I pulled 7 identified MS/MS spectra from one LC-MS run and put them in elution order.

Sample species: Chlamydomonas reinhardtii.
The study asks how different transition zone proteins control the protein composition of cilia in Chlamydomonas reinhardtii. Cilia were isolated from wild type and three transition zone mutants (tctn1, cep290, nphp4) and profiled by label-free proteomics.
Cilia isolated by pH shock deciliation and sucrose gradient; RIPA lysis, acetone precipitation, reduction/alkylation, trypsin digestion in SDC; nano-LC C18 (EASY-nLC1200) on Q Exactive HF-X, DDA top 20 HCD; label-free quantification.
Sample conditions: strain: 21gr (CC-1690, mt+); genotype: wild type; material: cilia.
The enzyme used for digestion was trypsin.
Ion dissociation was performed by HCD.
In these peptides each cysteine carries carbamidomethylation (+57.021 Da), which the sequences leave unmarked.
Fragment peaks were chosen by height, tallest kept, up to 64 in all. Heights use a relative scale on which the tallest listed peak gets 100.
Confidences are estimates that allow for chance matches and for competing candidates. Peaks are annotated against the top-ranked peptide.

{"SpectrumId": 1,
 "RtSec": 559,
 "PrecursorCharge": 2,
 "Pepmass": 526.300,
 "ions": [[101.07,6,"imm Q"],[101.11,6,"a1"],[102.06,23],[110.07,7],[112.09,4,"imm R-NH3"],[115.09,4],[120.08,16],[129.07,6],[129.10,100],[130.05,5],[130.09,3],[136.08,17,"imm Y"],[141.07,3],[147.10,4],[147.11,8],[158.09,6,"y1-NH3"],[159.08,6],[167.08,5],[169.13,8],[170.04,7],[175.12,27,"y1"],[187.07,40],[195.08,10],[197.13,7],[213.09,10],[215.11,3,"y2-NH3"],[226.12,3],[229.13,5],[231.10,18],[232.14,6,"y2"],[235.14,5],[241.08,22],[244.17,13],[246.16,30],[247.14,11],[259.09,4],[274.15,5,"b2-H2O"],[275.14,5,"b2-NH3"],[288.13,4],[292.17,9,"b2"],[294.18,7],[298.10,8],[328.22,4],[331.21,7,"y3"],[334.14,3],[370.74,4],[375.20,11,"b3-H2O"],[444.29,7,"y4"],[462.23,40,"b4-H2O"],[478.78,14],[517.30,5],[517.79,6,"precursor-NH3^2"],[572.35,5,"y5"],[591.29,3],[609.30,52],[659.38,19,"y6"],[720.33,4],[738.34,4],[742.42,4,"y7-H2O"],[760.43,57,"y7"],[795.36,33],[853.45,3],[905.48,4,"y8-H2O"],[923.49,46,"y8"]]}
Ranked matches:
1. KYTSQLVGR - firm, 99%
Cleavages seen: 8 of 8

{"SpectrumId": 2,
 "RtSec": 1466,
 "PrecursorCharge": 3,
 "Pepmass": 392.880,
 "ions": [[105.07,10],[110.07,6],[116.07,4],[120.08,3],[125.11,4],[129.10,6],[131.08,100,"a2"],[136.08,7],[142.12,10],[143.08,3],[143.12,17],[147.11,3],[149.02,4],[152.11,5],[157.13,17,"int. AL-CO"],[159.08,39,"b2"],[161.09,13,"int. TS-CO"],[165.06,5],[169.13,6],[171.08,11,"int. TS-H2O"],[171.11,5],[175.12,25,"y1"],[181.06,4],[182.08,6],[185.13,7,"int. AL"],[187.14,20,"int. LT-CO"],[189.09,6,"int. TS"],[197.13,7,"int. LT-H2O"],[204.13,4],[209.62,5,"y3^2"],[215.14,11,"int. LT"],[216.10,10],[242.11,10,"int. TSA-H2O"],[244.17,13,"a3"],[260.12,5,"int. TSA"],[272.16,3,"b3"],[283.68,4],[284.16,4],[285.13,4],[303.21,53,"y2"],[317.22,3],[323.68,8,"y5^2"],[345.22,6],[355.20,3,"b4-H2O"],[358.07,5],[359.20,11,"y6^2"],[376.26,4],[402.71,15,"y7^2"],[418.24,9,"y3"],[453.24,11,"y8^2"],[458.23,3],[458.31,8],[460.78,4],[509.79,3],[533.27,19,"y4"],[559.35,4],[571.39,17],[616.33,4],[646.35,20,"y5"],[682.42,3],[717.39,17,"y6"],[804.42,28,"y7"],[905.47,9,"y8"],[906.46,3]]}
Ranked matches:
1. SALTSALDDKR - firm, 99%
Cleavages seen: 9 of 10

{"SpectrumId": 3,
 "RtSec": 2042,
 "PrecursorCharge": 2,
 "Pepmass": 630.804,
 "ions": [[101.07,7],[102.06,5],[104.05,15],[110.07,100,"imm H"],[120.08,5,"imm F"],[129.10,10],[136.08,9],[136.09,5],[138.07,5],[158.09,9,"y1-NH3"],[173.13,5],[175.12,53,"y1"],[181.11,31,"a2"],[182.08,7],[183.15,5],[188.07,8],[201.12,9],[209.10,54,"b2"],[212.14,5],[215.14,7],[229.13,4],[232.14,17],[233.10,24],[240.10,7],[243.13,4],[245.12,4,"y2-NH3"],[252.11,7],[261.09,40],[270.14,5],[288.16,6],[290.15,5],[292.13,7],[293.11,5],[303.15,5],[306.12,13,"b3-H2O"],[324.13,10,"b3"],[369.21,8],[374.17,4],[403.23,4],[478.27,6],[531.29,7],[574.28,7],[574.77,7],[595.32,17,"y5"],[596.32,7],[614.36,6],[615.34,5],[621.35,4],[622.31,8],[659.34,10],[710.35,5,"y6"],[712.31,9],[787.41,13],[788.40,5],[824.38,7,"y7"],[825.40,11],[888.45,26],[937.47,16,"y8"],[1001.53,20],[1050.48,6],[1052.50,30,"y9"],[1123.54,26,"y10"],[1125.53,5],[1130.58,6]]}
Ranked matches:
1. HADLNDFSVSR - firm, 99%
Cleavages seen: 7 of 10

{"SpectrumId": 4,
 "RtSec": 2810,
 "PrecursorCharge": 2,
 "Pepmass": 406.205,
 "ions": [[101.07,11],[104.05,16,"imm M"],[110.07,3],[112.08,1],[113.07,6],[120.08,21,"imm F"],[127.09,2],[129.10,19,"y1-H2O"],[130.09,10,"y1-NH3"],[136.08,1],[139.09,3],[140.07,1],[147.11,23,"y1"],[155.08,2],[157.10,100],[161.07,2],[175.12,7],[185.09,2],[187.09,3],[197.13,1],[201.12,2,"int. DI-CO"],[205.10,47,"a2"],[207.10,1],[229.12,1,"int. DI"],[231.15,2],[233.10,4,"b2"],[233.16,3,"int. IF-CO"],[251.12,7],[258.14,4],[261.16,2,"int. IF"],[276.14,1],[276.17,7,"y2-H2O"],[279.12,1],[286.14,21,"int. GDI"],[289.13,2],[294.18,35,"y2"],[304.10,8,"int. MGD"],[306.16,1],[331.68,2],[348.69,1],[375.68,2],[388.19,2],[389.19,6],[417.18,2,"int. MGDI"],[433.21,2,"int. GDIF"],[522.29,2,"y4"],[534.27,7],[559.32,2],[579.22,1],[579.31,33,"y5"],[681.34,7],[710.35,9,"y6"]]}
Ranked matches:
1. TMGDIFK - firm, 99%
Cleavages seen: 5 of 6

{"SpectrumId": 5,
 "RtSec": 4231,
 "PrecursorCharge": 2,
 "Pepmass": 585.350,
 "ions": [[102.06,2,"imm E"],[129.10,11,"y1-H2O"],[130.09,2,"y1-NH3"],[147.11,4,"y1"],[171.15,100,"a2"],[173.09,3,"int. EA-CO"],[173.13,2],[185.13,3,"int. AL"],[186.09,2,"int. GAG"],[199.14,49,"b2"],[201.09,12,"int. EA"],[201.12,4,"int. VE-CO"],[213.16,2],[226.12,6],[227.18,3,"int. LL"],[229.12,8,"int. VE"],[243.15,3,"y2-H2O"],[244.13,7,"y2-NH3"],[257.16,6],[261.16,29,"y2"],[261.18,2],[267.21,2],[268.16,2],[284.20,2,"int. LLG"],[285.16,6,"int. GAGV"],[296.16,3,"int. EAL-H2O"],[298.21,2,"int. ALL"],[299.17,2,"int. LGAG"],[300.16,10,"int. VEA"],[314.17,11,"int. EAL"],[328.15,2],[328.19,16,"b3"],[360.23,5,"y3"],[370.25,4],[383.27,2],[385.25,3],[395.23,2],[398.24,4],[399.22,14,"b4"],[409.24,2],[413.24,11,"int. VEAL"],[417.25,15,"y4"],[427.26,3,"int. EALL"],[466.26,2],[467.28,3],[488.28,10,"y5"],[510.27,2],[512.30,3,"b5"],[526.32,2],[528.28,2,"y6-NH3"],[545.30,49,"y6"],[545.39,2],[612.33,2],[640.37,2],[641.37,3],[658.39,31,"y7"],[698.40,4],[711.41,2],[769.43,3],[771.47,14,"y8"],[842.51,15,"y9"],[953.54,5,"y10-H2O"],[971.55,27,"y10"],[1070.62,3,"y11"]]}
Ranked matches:
1. VVEALLGAGVNK - firm, 99%
Cleavages seen: 11 of 11

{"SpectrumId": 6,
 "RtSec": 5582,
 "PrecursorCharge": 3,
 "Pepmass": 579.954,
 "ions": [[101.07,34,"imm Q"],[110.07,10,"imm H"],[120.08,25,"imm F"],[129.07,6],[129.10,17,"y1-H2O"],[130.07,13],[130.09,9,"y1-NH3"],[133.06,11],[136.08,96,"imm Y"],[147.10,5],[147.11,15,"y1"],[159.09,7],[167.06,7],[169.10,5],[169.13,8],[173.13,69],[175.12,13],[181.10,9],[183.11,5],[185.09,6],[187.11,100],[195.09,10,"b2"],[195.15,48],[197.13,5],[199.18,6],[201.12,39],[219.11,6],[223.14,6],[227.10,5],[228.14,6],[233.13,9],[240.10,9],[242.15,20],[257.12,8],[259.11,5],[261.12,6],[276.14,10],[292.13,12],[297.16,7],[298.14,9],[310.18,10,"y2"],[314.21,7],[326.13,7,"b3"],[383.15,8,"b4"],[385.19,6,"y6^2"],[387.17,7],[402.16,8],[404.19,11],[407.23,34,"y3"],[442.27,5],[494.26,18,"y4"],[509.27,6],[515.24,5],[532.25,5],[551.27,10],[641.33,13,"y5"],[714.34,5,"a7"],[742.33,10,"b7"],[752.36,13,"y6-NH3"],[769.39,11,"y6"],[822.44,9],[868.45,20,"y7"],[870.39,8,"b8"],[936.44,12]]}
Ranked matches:
1. GHMGPVYQVQFSPYK - firm, 99%
Cleavages seen: 11 of 14

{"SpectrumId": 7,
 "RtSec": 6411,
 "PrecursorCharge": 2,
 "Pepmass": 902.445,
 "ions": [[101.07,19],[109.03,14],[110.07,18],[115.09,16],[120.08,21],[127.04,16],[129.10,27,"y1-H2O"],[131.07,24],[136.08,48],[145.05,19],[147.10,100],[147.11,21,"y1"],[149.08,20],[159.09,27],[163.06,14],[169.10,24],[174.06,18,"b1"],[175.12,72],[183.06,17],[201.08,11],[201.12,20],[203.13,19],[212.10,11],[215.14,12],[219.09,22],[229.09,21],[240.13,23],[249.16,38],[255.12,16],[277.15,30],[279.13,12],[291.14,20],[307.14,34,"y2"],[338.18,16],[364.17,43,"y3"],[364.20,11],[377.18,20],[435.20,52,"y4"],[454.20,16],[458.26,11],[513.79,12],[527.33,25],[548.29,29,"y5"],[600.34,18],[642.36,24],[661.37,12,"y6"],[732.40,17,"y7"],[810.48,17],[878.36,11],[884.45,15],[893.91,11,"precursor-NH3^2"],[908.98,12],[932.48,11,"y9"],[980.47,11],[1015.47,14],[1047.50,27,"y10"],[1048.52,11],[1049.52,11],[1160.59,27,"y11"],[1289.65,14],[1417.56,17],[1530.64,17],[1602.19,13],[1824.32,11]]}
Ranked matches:
1. [+42.0106]-MNNNKLDEAAILAGCK - firm, 98%
Cleavages seen: 11 of 15